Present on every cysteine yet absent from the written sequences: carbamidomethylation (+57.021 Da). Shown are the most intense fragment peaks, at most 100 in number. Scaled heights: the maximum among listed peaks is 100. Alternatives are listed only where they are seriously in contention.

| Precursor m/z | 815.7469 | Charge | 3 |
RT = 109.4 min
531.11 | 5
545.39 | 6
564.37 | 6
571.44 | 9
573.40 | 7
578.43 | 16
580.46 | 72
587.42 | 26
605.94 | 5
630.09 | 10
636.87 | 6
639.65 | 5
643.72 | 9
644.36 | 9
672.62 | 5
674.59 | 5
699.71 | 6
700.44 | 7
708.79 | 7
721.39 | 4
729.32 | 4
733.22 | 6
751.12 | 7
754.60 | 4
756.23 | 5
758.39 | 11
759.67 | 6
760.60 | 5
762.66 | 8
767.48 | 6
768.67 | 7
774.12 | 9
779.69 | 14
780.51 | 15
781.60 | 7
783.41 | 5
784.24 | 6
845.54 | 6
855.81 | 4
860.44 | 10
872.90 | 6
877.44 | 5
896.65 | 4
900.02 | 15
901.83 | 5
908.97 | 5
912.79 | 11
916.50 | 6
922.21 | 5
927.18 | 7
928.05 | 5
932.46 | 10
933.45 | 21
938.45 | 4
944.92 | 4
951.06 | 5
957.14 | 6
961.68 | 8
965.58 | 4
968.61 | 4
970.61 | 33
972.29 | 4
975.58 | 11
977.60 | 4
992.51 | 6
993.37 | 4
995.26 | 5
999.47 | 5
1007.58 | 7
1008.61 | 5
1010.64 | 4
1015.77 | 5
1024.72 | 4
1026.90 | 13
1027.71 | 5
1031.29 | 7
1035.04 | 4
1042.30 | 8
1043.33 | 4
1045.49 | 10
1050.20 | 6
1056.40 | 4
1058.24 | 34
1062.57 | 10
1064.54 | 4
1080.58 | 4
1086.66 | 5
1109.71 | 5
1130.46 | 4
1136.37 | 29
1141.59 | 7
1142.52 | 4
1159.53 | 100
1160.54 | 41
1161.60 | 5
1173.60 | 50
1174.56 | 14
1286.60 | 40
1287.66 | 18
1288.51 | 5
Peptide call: YVLTAAHCVSAIPSDWELTGVR (confidence 99%)
Elemental formula: C109H169N29O33S
Theoretical neutral mass: 2444.2158 Da
Mass error: +1.2 ppm
Intensity explained: 48%
Cleavages seen: 9 of 21
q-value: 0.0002
From protein: Melanization protease 1 (MP1, A0A126GUP6)
Species: Drosophila melanogaster
Residues whose order the peaks leave open: Y1-C8, V9-A11, W16-E17, L18-T19, G20-V21
Peak identities: 1159.53 (y10+) | 580.46 (y10++) | 1173.60 (b11+) | 1160.54 (y10+ M+1) | 1286.60 (b12+) | 1058.24 (b19++) | 1136.37 (b21++) | 587.42 (b11++) | 1287.66 (b12+ M+1) | 578.43 (b11-H2O++) | 1174.56 (b11+ M+1) | 975.58 (y8+) | 1062.57 (y9+) | 860.44 (y7+) | 1045.49 (y9-NH3+) | 643.72 (b12++) | 636.87 (y11++) | 916.50 (b8+) | 545.39 (y5+)

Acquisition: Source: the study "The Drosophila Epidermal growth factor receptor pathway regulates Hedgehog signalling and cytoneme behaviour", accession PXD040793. This sample is of Drosophila melanogaster origin. Experimental condition: material: whole larvae; genotype: act-Gal4, Gal80ts > UAS-Ihog-RFP; treatment: RFP-Trap pull-down of Ihog-RFP; time: 18 h transgene expression; extract: RFP-Trap immunoprecipitate. Proteins were subjected to digestion with trypsin. Fragment spectra were generated by CID and measured on LTQ Orbitrap Velos. Expect fragment mass errors of up to 0.5 m/z.